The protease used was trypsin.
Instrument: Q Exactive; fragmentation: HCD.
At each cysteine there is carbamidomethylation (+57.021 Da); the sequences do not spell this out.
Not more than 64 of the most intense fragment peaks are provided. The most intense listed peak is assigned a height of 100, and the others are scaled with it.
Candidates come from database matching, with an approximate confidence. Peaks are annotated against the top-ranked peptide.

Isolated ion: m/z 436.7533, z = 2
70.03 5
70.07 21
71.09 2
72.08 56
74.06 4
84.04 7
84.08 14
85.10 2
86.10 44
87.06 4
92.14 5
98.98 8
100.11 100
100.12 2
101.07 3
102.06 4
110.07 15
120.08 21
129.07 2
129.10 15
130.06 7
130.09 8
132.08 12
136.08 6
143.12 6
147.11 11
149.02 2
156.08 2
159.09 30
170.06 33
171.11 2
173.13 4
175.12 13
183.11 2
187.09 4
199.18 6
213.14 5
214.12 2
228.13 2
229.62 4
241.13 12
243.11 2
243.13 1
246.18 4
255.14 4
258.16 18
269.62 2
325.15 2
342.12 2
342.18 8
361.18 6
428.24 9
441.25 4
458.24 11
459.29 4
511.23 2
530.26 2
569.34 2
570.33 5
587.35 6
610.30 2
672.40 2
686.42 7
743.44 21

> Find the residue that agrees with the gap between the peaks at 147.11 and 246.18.
Measured gap 99.07 versus residue mass 99.07: a match to valine (V).

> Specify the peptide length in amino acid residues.
Its length is 7 residues.

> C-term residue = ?
K = lysine.

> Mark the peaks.
y1: 147.11
y2: 246.18
y4: 459.29
y5: 587.35
y6: 686.42
y1-H2O: 129.10
y1-NH3: 130.09
y5-NH3: 570.33
b4-NH3: 511.23
b5-NH3: 610.30
a2: 258.16
parent-NH3(2+): 428.24
internal VQN: 342.18
internal VQNV: 441.25
imm V: 72.08
imm Q-NH3: 84.04
imm K-NH3: 84.08
imm N: 87.06
imm Q: 101.07
imm W: 159.09

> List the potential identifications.
WVQNVVK (firm)

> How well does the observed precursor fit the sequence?
With a calculated m/z of 436.7531, the error comes to +0.5 ppm.

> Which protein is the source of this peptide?
MTP tail tube protein (RIL182_00990, C7G633), residues 84 to 90.

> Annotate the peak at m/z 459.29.
Peak at m/z 459.29, assigned y4: the last 4 residues (NVVK), charge 1+.

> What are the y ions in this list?
y1, y2, y4, y5 and y6.